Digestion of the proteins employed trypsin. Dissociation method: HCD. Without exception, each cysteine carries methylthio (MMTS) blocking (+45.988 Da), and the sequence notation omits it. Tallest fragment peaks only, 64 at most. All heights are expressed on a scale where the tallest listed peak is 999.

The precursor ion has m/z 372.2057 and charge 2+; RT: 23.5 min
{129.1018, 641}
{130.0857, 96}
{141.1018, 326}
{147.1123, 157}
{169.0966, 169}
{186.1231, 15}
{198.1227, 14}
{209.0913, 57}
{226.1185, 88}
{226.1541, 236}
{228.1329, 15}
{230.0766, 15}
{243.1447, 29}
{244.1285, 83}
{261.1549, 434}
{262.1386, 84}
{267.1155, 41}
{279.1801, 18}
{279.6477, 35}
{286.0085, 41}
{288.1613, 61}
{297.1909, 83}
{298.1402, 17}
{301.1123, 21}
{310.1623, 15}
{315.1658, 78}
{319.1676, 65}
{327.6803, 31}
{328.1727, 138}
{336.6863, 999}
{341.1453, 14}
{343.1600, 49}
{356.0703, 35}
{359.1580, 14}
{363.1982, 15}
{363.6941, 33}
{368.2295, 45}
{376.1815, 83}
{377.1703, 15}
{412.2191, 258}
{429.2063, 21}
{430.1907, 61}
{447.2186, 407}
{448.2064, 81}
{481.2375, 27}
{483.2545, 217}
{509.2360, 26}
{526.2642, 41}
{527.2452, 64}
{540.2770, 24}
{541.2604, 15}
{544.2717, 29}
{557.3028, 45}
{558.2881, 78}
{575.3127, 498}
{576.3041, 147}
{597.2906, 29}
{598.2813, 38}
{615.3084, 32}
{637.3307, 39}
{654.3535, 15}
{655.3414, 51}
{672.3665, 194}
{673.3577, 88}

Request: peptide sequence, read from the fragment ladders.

Since the precursor at m/z 372.2057 has charge 2+, its neutral mass is 742.397 Da.

Here is the y series, read from the C-terminus and starting from water plus a proton (19.018):
y1 147.1123: +128.0945 = K
y2 261.1549: +114.0426 = N
y3 376.1815: +115.0266 = D
y4 447.2186: +71.0371 = A
y5 575.3127: +128.0941 = K
y6 672.3665: +97.0538 = P
Beyond the last y ion, up to the whole peptide (MH+): 71.04 = A

Reading from the N-terminal end, the b series starts at a proton (1.007):
b2 169.0966: +168.0893 = a gap, perhaps A + P
b3 297.1909: +128.0943 = K
b4 368.2295: +71.0386 = A
b5 483.2545: +115.0250 = D
Last b -> MH+ - H2O (whole peptide): 242.14 = a gap, perhaps E + L/I, or K + N

Match: APKADNK, calculated mass 742.397 Da.

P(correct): 99%
Peaks accounted for:
147.1123 → y1 +K
261.1549 → y2 +N
376.1815 → y3 +D
447.2186 → y4 +A
575.3127 → y5 +K
288.1613 → y5 2+
672.3665 → y6 +P
336.6863 → y6 2+
169.0966 → b2 +AP
297.1909 → b3 +K
368.2295 → b4 +A
483.2545 → b5 +D
129.1018 → y1-H2O
130.0857 → y1-NH3
243.1447 → y2-H2O
244.1285 → y2-NH3
359.1580 → y3-NH3
429.2063 → y4-H2O
430.1907 → y4-NH3
557.3028 → y5-H2O
558.2881 → y5-NH3
279.6477 → y5-NH3 2+
654.3535 → y6-H2O
655.3414 → y6-NH3
327.6803 → y6-H2O 2+
328.1727 → y6-NH3 2+
279.1801 → b3-H2O
141.1018 → a2
363.1982 → precursor-H2O 2+
363.6941 → precursor-NH3 2+
226.1541 → int(PK)
230.0766 → int(DN)
301.1123 → int(ADN)
315.1658 → int(KAD)
412.2191 → int(PKAD)
526.2642 → int(PKADN)